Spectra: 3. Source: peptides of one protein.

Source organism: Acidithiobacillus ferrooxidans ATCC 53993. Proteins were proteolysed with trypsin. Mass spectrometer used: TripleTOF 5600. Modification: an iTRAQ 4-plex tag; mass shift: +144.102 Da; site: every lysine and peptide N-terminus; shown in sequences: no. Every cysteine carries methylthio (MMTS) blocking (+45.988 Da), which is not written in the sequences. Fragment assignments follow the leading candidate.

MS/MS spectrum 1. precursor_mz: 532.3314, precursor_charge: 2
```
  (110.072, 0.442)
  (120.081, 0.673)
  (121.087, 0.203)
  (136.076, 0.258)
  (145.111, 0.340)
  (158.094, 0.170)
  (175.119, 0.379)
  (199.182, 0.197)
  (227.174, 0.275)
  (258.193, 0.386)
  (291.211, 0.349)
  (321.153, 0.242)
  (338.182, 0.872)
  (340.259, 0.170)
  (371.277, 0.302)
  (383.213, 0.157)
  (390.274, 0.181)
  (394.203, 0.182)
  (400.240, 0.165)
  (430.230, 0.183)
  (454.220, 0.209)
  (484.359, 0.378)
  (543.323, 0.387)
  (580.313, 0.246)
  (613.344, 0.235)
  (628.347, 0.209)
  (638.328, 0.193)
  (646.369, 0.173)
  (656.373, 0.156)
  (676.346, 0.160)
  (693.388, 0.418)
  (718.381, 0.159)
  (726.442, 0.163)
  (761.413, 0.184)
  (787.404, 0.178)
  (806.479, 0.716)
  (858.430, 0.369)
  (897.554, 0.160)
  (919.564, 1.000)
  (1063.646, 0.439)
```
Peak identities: immonium Y 136.076 | cleaved tag 145.111 | y1-NH3 158.094 | y1 175.119 | b1 258.193 | y2-NH3 321.153 | y2 338.182 | int IIL 340.259 | b2 371.277 | b3 484.359 | y4 580.313 | y5 693.388 | y6 806.479
Proposed peptides:
1. LIILEYR (firm)

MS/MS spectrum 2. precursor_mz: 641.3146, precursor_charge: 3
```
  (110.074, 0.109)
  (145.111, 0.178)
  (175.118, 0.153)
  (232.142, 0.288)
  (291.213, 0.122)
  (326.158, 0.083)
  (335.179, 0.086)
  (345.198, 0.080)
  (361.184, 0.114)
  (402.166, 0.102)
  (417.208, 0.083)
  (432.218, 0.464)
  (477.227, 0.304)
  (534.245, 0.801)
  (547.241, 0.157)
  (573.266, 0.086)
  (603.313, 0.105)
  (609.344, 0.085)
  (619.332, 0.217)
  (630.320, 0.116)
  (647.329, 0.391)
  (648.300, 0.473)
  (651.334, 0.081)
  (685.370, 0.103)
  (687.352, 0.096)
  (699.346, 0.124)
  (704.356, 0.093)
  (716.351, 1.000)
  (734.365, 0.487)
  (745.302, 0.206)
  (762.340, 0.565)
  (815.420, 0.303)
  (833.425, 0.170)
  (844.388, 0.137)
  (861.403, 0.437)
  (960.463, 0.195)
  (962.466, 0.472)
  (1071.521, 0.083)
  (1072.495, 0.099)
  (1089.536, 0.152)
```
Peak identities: cleaved tag 145.111 | y1 175.118 | b1 232.142 | y3 361.184 | y4 432.218 | b3 477.227 | b4 534.245 | y5 547.241 | a5 619.332 | b5 647.329 | y6 648.300 | b6-H2O 716.351 | b6 734.365 | y7-NH3 745.302 | y7 762.340 | b7-H2O 815.420 | b7 833.425 | y8-NH3 844.388 | y8 861.403 | y9 960.463 | b8 962.466 | y10-H2O 1071.521 | y10-NH3 1072.495 | y10 1089.536
Proposed peptides:
1. SMNGLSVEVVNTDAEGR (firm)

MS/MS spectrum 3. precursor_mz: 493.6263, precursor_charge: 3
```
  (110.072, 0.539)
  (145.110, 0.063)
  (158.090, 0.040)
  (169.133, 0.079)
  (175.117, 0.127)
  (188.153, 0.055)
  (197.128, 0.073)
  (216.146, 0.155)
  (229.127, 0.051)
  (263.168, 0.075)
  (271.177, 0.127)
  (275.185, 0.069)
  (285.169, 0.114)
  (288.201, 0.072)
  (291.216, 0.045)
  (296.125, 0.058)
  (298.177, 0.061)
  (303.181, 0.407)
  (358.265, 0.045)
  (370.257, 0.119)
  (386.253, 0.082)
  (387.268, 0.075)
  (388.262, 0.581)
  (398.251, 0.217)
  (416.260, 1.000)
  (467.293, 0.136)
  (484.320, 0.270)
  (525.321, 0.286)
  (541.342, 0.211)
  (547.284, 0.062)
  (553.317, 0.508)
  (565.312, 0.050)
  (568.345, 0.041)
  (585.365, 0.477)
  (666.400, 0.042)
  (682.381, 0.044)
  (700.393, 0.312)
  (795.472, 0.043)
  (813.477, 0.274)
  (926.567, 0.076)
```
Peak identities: immonium H 110.072 | cleaved tag 145.110 | y1-NH3 158.090 | int PV-CO 169.133 | y1 175.117 | int PV 197.128 | b1 216.146 | y2-NH3 271.177 | a2 275.185 | b2-H2O 285.169 | y2 288.201 | int TPV 298.177 | y3 387.268 | a3 388.262 | b3-H2O 398.251 | b3 416.260 | y4-NH3 467.293 | y4 484.320 | a4 525.321 | b4 553.317 | y5-NH3 568.345 | y5 585.365 | b5 666.400 | y6-H2O 682.381 | y6 700.393 | y7-H2O 795.472 | y7 813.477 | y8 926.567
Proposed peptides:
1. ASLHLLDTPVIR (firm)

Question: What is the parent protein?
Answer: Probable cytosol aminopeptidase (pepA, B5EKZ2).

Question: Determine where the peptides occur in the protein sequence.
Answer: ASLHLLDTPVIR (108-119), LIILEYR (249-255), SMNGLSVEVVNTDAEGR (339-355).

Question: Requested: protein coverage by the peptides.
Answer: Coverage = 36/500 residues = 7%.